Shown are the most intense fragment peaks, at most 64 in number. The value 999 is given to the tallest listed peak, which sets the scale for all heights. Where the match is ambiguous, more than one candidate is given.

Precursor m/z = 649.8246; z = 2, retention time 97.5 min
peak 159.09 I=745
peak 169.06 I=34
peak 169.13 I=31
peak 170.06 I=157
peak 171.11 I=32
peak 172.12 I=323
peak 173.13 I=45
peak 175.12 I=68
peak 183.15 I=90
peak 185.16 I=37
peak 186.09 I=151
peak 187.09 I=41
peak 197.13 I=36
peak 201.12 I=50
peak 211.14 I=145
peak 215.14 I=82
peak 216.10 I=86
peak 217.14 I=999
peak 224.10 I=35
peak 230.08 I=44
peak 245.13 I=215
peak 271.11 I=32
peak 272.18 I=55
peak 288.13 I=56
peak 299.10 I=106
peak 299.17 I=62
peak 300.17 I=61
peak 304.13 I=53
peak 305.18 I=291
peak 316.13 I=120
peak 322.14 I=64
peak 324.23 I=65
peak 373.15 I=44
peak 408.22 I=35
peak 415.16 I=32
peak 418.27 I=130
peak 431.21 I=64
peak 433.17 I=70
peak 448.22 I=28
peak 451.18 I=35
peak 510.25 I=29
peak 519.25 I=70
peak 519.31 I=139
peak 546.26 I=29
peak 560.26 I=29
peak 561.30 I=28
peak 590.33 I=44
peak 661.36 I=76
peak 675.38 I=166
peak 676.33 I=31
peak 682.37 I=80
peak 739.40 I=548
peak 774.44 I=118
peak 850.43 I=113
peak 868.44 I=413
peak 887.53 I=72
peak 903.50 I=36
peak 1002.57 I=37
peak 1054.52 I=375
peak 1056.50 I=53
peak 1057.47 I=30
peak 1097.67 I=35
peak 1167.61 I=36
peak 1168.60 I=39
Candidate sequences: {"MLWEGYTISAK": "very strong"}
Monoisotopic mass: 1297.6377 Da
Cleavages seen: 8 of 10
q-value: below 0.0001
From protein: Transglycosylase, Slt family (SPO3555, Q5LMK8)
Position in protein: 186-196
Species: Ruegeria pomeroyi
Peak assignments:
peak 159.09 I=745 = imm(W)
peak 169.06 I=34 = ?
peak 169.13 I=31 = ?
peak 170.06 I=157 = ?
peak 171.11 I=32 = ?
peak 172.12 I=323 = ?
peak 173.13 I=45 = ?
peak 175.12 I=68 = ?
peak 183.15 I=90 = ?
peak 185.16 I=37 = ?
peak 186.09 I=151 = ?
peak 187.09 I=41 = ?
peak 197.13 I=36 = internal-TI-H2O
peak 201.12 I=50 = y2-NH3
peak 211.14 I=145 = ?
peak 215.14 I=82 = internal-TI
peak 216.10 I=86 = ?
peak 217.14 I=999 = a2
peak 224.10 I=35 = ?
peak 230.08 I=44 = ?
peak 245.13 I=215 = b2
peak 271.11 I=32 = ?
peak 272.18 I=55 = internal-LW-CO
peak 288.13 I=56 = internal-WE-CO
peak 299.10 I=106 = ?
peak 299.17 I=62 = ?
peak 300.17 I=61 = internal-LW
peak 304.13 I=53 = internal-GYT-H2O
peak 305.18 I=291 = y3
peak 316.13 I=120 = internal-WE
peak 322.14 I=64 = internal-GYT
peak 324.23 I=65 = ?
peak 373.15 I=44 = internal-WEG
peak 408.22 I=35 = ?
peak 415.16 I=32 = ?
peak 418.27 I=130 = y4
peak 431.21 I=64 = b3
peak 433.17 I=70 = ?
peak 448.22 I=28 = ?
peak 451.18 I=35 = internal-EGYT
peak 510.25 I=29 = ?
peak 519.25 I=70 = y9-NH3++
peak 519.31 I=139 = y5
peak 546.26 I=29 = ?
peak 560.26 I=29 = b4
peak 561.30 I=28 = ?
peak 590.33 I=44 = ?
peak 661.36 I=76 = ?
peak 675.38 I=166 = ?
peak 676.33 I=31 = ?
peak 682.37 I=80 = y6
peak 739.40 I=548 = y7
peak 774.44 I=118 = ?
peak 850.43 I=113 = y8-H2O
peak 868.44 I=413 = y8
peak 887.53 I=72 = ?
peak 903.50 I=36 = ?
peak 1002.57 I=37 = ?
peak 1054.52 I=375 = y9
peak 1056.50 I=53 = ?
peak 1057.47 I=30 = ?
peak 1097.67 I=35 = ?
peak 1167.61 I=36 = y10
peak 1168.60 I=39 = ?
Looks chimeric with: TVPLILASGSAIR (2+), giving 175.12 -> y1, 661.36 -> y7, 774.44 -> y8, 887.53 -> y9, 1097.67 -> y11

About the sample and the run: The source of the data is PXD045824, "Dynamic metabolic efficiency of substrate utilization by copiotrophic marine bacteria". The study covers Alteromonas macleodii and Ruegeria pomeroyi DSS-3. Sample details: strain: DSS-3; material: cells; medium: acetate. Digest: trypsin. The instrument used was Orbitrap Fusion.